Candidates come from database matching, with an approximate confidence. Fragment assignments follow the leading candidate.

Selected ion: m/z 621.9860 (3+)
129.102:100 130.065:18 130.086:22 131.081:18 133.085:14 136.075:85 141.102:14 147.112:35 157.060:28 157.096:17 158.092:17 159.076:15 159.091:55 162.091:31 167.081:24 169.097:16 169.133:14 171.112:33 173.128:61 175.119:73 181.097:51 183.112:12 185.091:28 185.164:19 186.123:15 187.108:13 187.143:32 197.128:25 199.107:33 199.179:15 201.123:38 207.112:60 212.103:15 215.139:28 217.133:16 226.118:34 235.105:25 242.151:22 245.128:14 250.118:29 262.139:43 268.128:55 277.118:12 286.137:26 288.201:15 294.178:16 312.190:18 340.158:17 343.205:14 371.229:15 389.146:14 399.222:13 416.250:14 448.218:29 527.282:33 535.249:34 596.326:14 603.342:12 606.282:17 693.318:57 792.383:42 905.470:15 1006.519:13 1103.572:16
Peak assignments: y1-H2O at 129.102 | y1-NH3 at 130.086 | y1 at 147.112 | Imm-W at 159.091 | a2 at 207.112 | b2 at 235.105 | y2 at 262.139 | y4++ at 268.128 | internal PST at 286.137 | internal PTI-H2O at 294.178 | internal PTI at 312.190 | internal IVSA at 371.229 | internal SWD at 389.146 | internal PSTL at 399.222 | y3 at 448.218 | internal PSTLQ at 527.282 | y4 at 535.249 | y5 at 606.282 | y6 at 693.318 | y7 at 792.383 | y8 at 905.470 | y9 at 1006.519 | y10 at 1103.572
Candidate: FSPSTLQPTIVSASWDK
Posterior probability: 99%
PTMs: none | Calculated monoisotopic mass: 1862.9414 Da | Precursor error: -2.8 ppm | Explained intensity: 43%

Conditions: Protease used: trypsin. The method of fragmentation was HCD.